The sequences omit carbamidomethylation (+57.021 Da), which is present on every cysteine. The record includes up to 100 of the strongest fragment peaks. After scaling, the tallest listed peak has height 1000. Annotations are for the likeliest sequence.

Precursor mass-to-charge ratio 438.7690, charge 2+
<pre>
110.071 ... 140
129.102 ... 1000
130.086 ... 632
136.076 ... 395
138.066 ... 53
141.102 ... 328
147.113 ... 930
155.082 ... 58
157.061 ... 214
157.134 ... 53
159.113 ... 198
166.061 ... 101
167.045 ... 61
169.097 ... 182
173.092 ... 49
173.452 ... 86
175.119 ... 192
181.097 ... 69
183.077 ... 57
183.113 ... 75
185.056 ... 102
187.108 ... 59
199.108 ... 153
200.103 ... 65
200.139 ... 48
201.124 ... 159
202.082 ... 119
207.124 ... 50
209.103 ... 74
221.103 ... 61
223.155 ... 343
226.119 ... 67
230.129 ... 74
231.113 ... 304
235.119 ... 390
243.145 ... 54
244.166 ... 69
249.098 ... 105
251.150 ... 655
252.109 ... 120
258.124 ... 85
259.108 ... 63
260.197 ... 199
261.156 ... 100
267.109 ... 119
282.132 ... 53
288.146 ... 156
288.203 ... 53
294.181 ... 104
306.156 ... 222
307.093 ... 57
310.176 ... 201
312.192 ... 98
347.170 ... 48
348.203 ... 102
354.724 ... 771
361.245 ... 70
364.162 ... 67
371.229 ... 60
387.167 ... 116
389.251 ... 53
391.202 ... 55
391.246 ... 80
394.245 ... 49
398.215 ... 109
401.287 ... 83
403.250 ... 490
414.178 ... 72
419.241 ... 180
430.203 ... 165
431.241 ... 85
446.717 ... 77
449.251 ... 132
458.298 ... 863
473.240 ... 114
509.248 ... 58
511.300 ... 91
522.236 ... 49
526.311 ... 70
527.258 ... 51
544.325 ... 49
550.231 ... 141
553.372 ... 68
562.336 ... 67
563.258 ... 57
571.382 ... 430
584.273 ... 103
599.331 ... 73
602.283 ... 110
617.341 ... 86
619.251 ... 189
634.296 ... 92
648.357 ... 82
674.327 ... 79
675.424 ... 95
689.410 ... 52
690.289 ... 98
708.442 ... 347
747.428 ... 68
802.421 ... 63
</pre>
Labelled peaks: {"110.071": "imm(H)", "129.102": "y1-H2O", "130.086": "y1-NH3", "141.102": "a2", "147.113": "y1", "169.097": "b2", "260.197": "y2", "288.146": "b3-H2O", "294.181": "internal-LPT-H2O", "306.156": "b3", "312.192": "internal-LPT", "348.203": "internal-PHL", "354.724": "y6 2+", "361.245": "y3", "391.246": "a4", "394.245": "y7-H2O 2+", "403.250": "y7 2+", "419.241": "b4", "449.251": "internal-HLPT", "458.298": "y4", "553.372": "y5-H2O", "571.382": "y5", "599.331": "b6-H2O", "617.341": "b6", "708.442": "y6"}
Possible identities:
#1 APHLPTIK (very strong, 99%)
Elemental formula: C41H69N11O10
Calculated monoisotopic mass: 875.5229 Da
Precursor error: +0.6 ppm
Cleavages seen: 7 of 7
Species: Sulfurospirillum multivorans
Stretches of unproven order: none

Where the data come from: Species in the dataset: Sulfurospirillum multivorans and Sulfurospirillum cavolei NBRC 109482. Conditions of this sample: material: cells; extract: crude extract, short SDS gel cleanup. Proteolytic enzyme: trypsin. Run on Orbitrap Fusion, fragmented with HCD.